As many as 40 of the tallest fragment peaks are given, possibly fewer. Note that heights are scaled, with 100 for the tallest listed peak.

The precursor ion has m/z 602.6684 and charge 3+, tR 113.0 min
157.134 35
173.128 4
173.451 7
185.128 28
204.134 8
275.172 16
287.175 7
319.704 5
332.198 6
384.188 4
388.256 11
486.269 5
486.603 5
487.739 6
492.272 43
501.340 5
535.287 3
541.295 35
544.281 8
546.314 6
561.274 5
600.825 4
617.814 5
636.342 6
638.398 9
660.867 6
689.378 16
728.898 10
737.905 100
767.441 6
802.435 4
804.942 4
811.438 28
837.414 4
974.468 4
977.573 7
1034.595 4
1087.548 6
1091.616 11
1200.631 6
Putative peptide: AIFPGTQGGPLEHIIAGK - 0.99
PTMs: none; Calculated mass: 1804.9836 Da; Explained intensity: 83%; Backbone bonds with an ion: 13 of 17; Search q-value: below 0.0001; Protein: Serine hydroxymethyltransferase (glyA, C0D7U5); Position in protein: 255-272
Ions assigned:
* 157.134 = a2
* 185.128 = b2
* 204.134 = y2
* 275.172 = y3
* 319.704 = y6^2
* 332.198 = b3
* 384.188 = int. PGTQ
* 388.256 = y4
* 486.269 = b5
* 492.272 = y15^3
* 501.340 = y5
* 541.295 = y16^3
* 546.314 = y11^2
* 638.398 = y6
* 660.867 = y13^2
* 689.378 = y14^2
* 728.898 = y15-18^2
* 737.905 = y15^2
* 767.441 = y7
* 802.435 = y16-18^2
* 811.438 = y16^2
* 977.573 = y9
* 1034.595 = y10
* 1091.616 = y11

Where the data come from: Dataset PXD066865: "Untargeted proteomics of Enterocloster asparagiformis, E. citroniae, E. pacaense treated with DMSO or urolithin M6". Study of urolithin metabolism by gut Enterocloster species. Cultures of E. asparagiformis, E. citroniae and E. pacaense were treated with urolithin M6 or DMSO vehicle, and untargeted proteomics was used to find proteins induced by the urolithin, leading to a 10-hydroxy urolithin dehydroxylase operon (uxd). The peptides result from digestion with trypsin. MS used: Orbitrap Fusion.